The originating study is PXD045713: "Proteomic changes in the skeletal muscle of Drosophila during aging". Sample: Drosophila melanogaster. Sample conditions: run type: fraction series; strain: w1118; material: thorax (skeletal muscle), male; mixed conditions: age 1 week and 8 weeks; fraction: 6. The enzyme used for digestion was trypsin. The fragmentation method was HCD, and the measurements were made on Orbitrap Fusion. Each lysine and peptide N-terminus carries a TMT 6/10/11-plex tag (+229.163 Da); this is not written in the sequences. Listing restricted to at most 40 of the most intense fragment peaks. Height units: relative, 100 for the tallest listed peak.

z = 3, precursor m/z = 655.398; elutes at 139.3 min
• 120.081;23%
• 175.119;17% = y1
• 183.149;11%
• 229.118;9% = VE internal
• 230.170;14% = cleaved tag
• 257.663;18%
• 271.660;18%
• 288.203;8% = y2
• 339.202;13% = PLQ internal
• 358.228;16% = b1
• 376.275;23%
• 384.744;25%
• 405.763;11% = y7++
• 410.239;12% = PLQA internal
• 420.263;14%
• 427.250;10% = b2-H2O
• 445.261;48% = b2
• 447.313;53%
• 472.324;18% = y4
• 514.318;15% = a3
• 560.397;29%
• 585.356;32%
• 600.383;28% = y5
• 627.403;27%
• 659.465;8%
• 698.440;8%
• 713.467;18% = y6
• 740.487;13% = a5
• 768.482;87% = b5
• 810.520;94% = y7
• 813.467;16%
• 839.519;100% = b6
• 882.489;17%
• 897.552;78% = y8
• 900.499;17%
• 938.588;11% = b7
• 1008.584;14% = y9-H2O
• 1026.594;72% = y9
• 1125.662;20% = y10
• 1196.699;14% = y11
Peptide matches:
1) QSPILAVESPLQAILR	secure
Mods: only the fixed ones; Molecular formula: C86[13C]4H155N22[15N]O25; Theoretical neutral mass: 1963.1669 Da; Cleavages seen: 12 of 15